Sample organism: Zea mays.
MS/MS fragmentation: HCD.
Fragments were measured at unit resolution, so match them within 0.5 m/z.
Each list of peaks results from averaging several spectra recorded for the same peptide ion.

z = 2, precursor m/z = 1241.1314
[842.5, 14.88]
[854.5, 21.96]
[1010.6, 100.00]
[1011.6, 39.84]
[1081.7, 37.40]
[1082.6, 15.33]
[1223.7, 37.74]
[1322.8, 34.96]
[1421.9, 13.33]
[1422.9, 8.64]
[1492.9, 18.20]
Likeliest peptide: FASVPC[Carbamidomethyl]GGGGVAVVAAAPAAGGAPAAEAK
Estimated confidence: 0.90
Formula: C108H173N31O34S
Cleavages seen: 7 of 28
Fragment ions:
y12	1010.6
y12 isotope	1011.6
y15	1223.7
y13	1081.7
y16	1322.8
y18	1492.9
y13 isotope	1082.6
y10	842.5
y17	1421.9
y17 isotope	1422.9